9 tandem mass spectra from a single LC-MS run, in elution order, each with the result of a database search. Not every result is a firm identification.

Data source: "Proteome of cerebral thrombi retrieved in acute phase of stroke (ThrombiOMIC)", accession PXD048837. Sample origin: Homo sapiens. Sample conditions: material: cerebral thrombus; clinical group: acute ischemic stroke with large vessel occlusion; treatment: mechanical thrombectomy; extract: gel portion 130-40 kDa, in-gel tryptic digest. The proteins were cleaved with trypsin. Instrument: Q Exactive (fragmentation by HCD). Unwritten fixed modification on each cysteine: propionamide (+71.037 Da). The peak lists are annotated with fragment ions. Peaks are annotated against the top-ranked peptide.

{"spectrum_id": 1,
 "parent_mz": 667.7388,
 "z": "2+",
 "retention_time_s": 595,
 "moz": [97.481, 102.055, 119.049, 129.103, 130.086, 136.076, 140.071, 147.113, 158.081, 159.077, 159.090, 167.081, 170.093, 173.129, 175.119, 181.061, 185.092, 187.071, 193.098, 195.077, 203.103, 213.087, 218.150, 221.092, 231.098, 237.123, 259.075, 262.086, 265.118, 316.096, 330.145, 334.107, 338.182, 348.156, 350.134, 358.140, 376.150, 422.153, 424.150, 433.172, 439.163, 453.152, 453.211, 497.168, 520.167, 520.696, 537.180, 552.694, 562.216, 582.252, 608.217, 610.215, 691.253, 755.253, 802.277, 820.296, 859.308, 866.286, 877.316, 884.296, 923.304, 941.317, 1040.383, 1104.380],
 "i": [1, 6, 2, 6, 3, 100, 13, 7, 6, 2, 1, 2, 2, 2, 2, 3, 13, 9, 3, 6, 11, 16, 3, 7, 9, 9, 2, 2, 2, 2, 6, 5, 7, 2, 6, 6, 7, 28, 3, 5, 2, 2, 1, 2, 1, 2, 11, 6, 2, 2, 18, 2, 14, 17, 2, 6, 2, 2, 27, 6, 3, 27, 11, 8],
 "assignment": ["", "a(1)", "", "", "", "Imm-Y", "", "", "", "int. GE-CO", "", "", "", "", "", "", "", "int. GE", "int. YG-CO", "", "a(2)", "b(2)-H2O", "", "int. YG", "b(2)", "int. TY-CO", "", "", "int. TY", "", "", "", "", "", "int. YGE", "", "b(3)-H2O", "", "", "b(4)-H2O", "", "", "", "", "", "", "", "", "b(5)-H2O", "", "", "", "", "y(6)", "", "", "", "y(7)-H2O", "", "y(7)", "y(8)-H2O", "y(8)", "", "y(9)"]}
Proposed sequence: ETYGEMADCCA (0.85)
Calculated mass: 1333.4625 Da
Mass error: +0.4 ppm

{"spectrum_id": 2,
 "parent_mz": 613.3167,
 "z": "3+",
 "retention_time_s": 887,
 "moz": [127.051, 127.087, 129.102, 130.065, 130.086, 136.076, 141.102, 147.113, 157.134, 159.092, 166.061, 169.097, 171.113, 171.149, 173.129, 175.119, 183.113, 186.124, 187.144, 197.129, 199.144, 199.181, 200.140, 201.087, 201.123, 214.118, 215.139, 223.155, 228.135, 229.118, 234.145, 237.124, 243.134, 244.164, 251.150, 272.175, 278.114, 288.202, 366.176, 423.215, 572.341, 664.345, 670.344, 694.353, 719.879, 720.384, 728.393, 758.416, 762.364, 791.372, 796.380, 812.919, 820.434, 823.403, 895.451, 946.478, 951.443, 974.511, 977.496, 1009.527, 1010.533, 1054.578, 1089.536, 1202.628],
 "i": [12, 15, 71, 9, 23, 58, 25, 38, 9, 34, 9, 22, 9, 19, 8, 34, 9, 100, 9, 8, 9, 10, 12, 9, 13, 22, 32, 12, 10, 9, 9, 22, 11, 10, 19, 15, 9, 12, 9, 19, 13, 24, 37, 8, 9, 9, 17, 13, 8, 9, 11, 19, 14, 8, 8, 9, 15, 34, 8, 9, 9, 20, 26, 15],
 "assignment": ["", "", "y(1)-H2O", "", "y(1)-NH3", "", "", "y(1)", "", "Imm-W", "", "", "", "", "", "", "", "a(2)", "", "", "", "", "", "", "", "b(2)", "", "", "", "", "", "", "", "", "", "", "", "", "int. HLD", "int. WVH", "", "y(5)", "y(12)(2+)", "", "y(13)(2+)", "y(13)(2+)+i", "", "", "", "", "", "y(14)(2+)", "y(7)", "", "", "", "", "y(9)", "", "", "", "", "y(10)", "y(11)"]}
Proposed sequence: NVWVHLDGPGVTRPM[Dioxidation]K (0.80)

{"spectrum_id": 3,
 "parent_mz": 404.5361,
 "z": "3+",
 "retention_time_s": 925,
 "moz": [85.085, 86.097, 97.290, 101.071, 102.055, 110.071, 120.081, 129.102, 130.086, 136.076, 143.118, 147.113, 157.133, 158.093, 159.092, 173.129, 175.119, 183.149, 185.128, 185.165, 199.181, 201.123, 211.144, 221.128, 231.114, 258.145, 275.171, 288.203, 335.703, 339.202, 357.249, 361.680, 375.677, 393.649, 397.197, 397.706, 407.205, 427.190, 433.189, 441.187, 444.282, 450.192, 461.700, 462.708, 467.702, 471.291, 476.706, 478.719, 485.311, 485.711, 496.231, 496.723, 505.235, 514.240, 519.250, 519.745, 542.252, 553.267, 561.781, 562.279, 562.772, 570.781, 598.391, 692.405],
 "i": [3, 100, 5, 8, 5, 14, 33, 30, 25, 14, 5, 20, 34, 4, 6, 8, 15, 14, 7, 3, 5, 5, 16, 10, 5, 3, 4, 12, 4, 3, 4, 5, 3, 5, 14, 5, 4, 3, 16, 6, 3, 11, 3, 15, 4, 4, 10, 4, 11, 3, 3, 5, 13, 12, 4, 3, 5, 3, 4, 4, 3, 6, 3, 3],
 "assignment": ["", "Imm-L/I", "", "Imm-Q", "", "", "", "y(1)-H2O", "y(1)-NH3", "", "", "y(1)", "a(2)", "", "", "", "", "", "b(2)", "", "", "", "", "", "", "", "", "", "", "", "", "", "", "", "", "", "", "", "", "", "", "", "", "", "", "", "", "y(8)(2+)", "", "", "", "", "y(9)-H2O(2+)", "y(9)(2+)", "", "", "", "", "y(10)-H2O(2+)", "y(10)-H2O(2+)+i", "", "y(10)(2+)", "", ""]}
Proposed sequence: ALASQLQDSLK with a calcium ion in place of two protons (+37.947 Da) (unlocalised) (0.25)

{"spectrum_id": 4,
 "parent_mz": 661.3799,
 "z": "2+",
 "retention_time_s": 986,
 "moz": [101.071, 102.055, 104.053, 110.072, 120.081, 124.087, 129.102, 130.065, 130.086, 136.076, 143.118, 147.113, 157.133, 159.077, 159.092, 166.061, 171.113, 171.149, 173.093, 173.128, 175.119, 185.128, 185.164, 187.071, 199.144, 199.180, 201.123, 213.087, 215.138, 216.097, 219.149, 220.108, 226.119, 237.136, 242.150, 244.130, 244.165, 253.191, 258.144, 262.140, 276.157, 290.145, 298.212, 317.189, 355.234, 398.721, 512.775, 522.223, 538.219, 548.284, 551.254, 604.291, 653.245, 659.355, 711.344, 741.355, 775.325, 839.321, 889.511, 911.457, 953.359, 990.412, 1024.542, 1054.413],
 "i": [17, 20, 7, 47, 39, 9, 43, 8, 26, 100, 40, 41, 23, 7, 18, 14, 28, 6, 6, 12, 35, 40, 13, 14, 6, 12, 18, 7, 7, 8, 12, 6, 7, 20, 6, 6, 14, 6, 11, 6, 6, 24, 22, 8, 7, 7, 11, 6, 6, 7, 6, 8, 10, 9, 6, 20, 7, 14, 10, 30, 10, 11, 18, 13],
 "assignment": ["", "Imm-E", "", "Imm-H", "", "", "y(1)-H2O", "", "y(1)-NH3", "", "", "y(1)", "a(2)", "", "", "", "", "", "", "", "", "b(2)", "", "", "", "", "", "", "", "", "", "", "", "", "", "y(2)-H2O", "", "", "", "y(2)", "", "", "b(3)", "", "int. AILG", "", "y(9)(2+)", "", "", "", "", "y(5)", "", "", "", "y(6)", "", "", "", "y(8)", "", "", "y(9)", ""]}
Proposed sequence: LAILGIHNEVS[Formyl]K (0.90)
Calculated mass: 1320.7402 Da
Mass error: +3.9 ppm

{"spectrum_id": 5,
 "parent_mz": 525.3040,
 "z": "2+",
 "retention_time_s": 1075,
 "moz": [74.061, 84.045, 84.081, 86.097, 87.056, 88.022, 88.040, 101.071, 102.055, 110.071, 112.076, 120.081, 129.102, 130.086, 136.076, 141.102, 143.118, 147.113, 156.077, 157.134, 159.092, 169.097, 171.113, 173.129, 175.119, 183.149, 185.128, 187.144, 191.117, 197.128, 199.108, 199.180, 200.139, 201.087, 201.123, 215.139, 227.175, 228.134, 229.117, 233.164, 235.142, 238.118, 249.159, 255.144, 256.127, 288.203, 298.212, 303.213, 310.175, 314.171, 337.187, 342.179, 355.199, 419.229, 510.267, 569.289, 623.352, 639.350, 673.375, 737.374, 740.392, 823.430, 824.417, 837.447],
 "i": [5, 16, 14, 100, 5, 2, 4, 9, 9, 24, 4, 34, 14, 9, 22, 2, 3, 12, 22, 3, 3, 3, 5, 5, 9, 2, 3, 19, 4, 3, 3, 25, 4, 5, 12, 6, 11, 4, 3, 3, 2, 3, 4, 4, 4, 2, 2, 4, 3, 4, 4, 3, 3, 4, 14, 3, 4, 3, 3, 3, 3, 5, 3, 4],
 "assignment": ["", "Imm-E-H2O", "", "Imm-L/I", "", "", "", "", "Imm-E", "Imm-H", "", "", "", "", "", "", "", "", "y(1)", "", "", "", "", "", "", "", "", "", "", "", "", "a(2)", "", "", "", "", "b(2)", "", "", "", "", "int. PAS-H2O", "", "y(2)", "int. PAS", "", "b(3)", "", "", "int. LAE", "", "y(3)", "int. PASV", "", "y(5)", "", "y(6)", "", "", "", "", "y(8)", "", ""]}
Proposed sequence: LLAELPASVH (0.99)
Calculated mass: 1048.5917 Da
Mass error: +1.7 ppm

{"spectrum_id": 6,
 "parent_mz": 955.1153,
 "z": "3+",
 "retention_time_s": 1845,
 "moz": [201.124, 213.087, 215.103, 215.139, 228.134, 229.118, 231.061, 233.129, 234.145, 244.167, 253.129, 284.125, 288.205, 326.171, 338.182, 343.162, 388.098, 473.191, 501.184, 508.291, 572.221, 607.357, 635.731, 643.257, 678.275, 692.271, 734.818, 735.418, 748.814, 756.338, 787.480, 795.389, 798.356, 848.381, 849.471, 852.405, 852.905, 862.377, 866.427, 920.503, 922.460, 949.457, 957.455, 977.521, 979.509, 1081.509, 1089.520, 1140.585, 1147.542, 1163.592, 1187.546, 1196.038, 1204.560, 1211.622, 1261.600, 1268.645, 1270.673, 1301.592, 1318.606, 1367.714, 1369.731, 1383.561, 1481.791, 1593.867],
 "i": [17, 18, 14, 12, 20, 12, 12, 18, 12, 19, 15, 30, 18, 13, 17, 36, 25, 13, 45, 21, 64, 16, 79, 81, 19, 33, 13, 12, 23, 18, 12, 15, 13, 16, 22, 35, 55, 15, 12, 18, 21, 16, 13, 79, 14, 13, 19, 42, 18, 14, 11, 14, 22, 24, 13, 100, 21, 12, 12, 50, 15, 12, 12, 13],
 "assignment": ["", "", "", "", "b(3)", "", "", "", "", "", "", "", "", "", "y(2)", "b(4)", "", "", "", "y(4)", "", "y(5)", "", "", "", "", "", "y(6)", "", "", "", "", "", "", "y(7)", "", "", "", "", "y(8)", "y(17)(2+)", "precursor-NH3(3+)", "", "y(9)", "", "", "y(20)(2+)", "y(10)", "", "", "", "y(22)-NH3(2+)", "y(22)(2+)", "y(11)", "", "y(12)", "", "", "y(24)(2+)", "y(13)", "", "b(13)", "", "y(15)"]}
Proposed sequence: GAVDIDDNGYPDLIVGAYGANQVAVYR and a potassium ion in place of a proton (+37.956 Da), position not fixed by the fragments (0.90)

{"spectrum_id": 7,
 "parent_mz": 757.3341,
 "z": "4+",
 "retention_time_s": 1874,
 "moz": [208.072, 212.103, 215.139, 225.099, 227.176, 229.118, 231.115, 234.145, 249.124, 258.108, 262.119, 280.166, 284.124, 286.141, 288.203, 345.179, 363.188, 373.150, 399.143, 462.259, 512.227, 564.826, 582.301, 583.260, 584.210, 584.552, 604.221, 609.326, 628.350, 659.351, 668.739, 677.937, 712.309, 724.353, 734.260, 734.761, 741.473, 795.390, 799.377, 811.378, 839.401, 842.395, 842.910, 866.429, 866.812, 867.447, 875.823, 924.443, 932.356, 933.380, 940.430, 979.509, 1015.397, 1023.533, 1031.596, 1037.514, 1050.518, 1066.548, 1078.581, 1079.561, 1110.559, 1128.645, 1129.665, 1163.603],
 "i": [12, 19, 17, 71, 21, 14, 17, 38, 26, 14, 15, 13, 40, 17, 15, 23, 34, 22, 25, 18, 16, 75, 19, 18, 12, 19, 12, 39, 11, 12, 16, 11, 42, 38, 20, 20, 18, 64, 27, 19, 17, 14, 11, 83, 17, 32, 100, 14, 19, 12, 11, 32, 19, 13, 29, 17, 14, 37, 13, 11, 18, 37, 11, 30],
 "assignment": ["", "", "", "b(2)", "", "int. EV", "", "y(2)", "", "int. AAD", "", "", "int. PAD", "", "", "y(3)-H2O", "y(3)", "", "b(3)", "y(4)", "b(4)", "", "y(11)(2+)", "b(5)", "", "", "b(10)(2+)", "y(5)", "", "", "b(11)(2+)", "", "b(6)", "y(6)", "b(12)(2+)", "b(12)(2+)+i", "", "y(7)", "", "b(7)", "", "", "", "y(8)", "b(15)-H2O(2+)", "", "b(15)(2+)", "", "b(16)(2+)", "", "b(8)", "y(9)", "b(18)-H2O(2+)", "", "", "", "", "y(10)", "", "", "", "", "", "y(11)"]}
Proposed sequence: SHCIAEVENDEMPADLPSLAADFVESK plus a potassium ion in place of a proton (+37.956 Da), site not determined (0.90)

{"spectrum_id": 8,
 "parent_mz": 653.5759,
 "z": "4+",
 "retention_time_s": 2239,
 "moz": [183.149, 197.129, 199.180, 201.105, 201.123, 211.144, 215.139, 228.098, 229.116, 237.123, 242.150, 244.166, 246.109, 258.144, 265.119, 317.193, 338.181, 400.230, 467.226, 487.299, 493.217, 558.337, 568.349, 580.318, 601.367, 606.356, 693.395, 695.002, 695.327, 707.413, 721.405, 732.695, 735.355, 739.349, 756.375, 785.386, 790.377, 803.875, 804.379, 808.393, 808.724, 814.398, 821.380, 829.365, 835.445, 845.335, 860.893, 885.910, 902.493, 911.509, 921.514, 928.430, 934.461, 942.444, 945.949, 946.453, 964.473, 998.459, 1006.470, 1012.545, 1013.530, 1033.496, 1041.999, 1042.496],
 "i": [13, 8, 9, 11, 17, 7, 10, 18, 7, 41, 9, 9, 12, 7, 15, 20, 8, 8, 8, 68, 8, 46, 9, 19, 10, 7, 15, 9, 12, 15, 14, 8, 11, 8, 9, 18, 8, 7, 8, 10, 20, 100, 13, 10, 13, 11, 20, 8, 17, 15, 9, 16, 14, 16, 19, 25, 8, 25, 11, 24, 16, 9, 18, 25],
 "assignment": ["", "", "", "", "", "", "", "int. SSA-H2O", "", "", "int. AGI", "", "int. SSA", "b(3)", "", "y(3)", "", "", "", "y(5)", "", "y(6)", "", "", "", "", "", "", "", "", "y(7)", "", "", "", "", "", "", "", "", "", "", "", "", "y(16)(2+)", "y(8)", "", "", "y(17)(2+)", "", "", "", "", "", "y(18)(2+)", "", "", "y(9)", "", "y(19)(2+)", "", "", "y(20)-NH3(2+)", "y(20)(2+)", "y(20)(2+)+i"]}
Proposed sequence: AVSSAIAQLLGEVAQGNENYAGIAAR with a calcium ion in place of two protons (+37.947 Da) (unlocalised) (0.40)

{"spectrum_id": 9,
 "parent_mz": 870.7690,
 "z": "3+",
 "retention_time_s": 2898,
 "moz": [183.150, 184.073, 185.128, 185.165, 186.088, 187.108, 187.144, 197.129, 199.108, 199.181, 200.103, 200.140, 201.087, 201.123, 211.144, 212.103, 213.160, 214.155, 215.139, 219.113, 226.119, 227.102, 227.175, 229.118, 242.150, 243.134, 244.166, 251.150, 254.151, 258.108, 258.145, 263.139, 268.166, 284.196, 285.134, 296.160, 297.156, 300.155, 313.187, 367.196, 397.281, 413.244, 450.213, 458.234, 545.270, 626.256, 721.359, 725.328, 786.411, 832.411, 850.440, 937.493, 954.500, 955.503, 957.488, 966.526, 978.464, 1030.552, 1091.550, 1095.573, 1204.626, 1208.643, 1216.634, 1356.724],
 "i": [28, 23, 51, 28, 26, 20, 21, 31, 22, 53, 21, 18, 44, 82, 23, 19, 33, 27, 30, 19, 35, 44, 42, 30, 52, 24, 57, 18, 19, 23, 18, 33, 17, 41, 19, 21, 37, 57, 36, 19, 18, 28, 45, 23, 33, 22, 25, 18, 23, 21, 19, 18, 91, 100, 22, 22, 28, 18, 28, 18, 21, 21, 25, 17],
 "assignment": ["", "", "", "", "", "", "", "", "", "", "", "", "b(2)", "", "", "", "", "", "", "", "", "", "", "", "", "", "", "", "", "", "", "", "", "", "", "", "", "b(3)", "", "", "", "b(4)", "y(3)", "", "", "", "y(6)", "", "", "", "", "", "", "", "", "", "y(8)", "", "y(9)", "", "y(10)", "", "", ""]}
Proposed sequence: EAVLIQAGEYM[Oxidation]GQLLEQASLHFF (0.90)
Calculated mass: 2609.2836 Da
Mass error: +0.6 ppm